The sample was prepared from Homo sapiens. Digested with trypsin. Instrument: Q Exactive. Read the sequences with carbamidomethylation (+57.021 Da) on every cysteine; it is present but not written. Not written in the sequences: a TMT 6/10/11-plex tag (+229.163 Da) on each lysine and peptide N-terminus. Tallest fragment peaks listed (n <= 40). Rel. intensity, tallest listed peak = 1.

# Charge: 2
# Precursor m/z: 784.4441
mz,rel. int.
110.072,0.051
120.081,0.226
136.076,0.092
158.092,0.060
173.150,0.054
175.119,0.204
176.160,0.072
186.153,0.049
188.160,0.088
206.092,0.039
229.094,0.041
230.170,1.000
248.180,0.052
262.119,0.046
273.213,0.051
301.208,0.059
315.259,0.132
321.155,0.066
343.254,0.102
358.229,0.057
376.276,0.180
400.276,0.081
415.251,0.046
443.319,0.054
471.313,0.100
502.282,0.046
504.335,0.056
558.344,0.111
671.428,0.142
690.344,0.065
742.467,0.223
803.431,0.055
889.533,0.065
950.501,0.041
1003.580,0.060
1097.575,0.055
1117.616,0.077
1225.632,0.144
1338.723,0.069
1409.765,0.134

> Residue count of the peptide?
12 amino acid residues.

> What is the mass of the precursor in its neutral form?
(m/z − 1.00728) × 2 = 1566.874 Da.

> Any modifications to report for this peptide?
The answer is no.

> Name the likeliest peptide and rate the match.
LGASLAFNNIYR
Posterior probability: 99%

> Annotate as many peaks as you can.
230.17 is whole tag, 120.08 is immonium F, 742.47 is b6, 175.12 is y1, 1225.63 is y11, 671.43 is b5, 315.26 is a1, 558.34 is b4, 343.25 is b1, 471.31 is b3, 136.08 is immonium Y, 400.28 is b2, 1117.62 is b9, 321.16 is y2-NH3, 889.53 is b7, 1003.58 is b8, 158.09 is y1-NH3, 1097.58 is y9, 443.32 is a3, 262.12 is internal FN, 229.09 is internal NN

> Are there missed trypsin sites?
No, none.

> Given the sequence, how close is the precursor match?
Theoretical m/z = 784.4433, thus error = +1.0 ppm.